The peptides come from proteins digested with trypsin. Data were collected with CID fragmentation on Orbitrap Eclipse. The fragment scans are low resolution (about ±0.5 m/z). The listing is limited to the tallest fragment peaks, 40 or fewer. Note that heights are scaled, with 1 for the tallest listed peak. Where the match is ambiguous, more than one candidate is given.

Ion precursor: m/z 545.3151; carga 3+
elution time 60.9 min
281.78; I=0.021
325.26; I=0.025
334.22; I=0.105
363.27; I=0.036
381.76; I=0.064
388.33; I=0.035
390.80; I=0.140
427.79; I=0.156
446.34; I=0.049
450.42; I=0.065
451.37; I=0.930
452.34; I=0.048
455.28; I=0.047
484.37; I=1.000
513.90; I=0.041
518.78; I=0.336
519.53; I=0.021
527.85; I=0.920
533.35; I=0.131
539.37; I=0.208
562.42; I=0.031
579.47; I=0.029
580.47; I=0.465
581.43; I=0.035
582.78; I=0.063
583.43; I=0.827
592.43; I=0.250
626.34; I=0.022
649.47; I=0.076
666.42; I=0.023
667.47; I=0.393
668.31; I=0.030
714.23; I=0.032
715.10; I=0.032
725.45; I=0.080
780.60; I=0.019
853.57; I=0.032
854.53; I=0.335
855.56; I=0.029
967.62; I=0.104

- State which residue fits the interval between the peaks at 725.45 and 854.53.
  Between the peaks lies a gap of 129.08, matching glutamate (E), for which the residue mass is 129.04.

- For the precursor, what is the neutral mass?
  Evaluating 3 × (m/z − 1.00728) gives 1632.923 Da.

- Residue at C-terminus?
  Lysine, K.

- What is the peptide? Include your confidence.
  #1 (tmtpro)-YTGVELSEK(tmtpro) - near certain, 99%

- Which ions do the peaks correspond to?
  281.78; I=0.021 [?]
325.26; I=0.025 [?]
334.22; I=0.105 [y3++]
363.27; I=0.036 [b4++]
381.76; I=0.064 [y4-H2O++]
388.33; I=0.035 [?]
390.80; I=0.140 [y4++]
427.79; I=0.156 [b5++]
446.34; I=0.049 [y5-H2O++]
450.42; I=0.065 [?]
451.37; I=0.930 [y1]
452.34; I=0.048 [y1 M+1]
455.28; I=0.047 [y5++]
484.37; I=1.000 [b6++]
513.90; I=0.041 [?]
518.78; I=0.336 [b7-H2O++]
519.53; I=0.021 [?]
527.85; I=0.920 [b7++]
533.35; I=0.131 [y7++]
539.37; I=0.208 [precursor-H2O+++]
562.42; I=0.031 [y2-H2O]
579.47; I=0.029 [?]
580.47; I=0.465 [y2]
581.43; I=0.035 [y2 M+1]
582.78; I=0.063 [?]
583.43; I=0.827 [b8-H2O++ or y8++]
592.43; I=0.250 [b8++]
626.34; I=0.022 [b3]
649.47; I=0.076 [y3-H2O]
666.42; I=0.023 [?]
667.47; I=0.393 [y3]
668.31; I=0.030 [y3 M+1]
714.23; I=0.032 [?]
715.10; I=0.032 [?]
725.45; I=0.080 [b4]
780.60; I=0.019 [y4]
853.57; I=0.032 [?]
854.53; I=0.335 [b5]
855.56; I=0.029 [b5 M+1]
967.62; I=0.104 [b6]

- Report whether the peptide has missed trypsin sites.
  No missed cleavages.

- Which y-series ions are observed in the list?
  y1, y2, y3, y4, y5 and y7.

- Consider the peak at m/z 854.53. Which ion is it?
  Ion b5 is the peak at m/z 854.53: the first 5 residues (YTGVE), charge 1+.

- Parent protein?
  D-3-phosphoglycerate dehydrogenase (DEJ50_09900, A0A5P2D4P2), residues 135 to 143; it is shared, with other genes numbering 2.